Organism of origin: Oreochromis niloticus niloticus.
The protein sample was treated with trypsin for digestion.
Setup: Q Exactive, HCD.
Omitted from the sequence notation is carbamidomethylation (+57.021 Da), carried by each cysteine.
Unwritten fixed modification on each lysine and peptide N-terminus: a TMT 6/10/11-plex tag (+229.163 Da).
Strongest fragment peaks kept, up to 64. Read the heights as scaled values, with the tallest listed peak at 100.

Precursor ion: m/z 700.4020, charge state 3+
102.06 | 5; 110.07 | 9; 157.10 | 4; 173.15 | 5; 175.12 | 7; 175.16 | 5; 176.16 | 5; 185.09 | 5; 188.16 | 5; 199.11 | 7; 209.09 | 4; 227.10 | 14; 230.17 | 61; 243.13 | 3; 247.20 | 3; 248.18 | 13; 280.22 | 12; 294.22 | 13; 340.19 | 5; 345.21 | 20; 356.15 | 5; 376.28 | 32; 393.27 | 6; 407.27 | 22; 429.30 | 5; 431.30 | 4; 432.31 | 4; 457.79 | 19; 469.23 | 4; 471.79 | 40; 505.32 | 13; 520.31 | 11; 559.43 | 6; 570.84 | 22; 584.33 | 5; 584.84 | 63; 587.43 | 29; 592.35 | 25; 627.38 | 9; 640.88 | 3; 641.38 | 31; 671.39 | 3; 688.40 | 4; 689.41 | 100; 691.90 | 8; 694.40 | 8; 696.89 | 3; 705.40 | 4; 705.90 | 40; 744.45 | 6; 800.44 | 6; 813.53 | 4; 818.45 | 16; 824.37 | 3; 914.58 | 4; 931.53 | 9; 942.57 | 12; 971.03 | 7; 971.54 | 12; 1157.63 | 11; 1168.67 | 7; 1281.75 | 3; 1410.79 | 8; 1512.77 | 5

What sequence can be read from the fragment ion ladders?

Since the precursor at m/z 700.4020 has charge 3+, its neutral mass is 2098.184 Da.

Start at 19.018 (water plus a proton) and follow the y series from the C-terminus:
y1 376.28: +357.26 = K(+229.16)
y2 505.32: +129.04 = E
y3 592.35: +87.03 = S
y4 689.41: +97.06 = P
y5 818.45: +129.04 = E
y6 931.53: +113.08 = L/I
y8 1157.63: +226.10 = tentatively E + P, order unknown
y? 1512.77: +355.14 = an unread stretch
Subtract the last y ion from the whole peptide (MH+): 586.42 = K(+229.16) with the terminal +229.16

The b ions, taken from the N-terminus, build up from a proton (1.007):
b1 587.43: +586.42 = K(+229.16) with the terminal +229.16
b3 813.53: +226.10 = tentatively E + P, order unknown
b4 942.57: +129.04 = E
b6 1168.67: +226.10 = tentatively E + P, order unknown
b7 1281.75: +113.08 = L/I
b8 1410.79: +129.04 = E

So far the sequence reads K{226.10}E{226.10}LEPSEK, with masses in place of the unread parts. Leu and Ile weigh the same, so both are written L.

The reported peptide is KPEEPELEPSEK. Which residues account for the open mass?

PE weighs 226.095, for the gap of 226.10.
PE weighs 226.095, for the gap of 226.10.
Total: 2098.177 Da calculated, 2098.184 Da from the precursor.

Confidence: confident, 99%
Fragment matches:
* 102.06 = immonium E
* 157.10 = internal PS-CO
* 185.09 = internal PS
* 199.11 = internal PE-CO
* 209.09 = internal PE-H2O
* 227.10 = internal PE
* 230.17 = intact tag
* 243.13 = internal EL
* 294.22 = b1^2+
* 340.19 = internal PEL
* 345.21 = y4^2+
* 356.15 = internal PEE
* 376.28 = y1
* 407.27 = b3^2+
* 469.23 = internal EPEL
* 471.79 = b4^2+
* 505.32 = y2
* 520.31 = b5^2+
* 559.43 = a1
* 584.84 = b6^2+
* 587.43 = b1
* 592.35 = y3
* 641.38 = b7^2+
* 671.39 = y4-H2O
* 689.41 = y4
* 694.40 = p-H2O^3+
* 696.89 = b8-H2O^2+
* 705.90 = b8^2+
* 800.44 = y5-H2O
* 813.53 = b3
* 818.45 = y5
* 914.58 = a4
* 931.53 = y6
* 942.57 = b4
* 1157.63 = y8
* 1168.67 = b6
* 1281.75 = b7
* 1410.79 = b8
* 1512.77 = y11